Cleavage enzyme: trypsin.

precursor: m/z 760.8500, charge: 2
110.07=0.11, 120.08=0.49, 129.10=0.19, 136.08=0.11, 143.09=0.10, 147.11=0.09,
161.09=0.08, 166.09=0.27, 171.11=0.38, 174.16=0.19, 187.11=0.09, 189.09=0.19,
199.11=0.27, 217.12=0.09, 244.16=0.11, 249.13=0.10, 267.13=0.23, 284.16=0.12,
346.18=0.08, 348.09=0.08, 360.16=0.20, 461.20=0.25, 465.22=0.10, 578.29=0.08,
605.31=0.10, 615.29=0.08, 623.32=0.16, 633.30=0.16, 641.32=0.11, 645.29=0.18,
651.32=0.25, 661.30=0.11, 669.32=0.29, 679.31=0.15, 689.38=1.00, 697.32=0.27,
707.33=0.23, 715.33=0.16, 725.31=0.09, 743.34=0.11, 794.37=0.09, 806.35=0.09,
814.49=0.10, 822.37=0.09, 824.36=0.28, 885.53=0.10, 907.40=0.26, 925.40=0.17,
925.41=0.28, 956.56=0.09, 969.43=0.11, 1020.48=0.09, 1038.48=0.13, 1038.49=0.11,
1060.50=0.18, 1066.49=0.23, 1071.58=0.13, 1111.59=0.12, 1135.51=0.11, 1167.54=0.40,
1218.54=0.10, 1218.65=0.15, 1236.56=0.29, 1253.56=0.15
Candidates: {"TPFDPEHTIESTF": "99%"}
Molecular formula: C69H97N15O24; Precursor error: +1.5 ppm; Matched intensity: 36%; Observed mass: 1519.685 Da; Termini: one end was not made by the enzyme; Order taken from the database: T1-P2, P5-H7
Ions assigned:
120.08  Imm-F
1167.54  b10
1236.56  b11-H2O
824.36  b7
166.09  y1
199.11  b2
907.40  b8-H2O
461.20  b4
267.13  y2
707.33  PEHTIE internal
360.16  PFD internal
1060.50  y9
925.40  b8
1038.49  b9
110.07  Imm-H
1020.48  b9-H2O
806.35  b7-H2O
578.29  y5-H2O
346.18  b3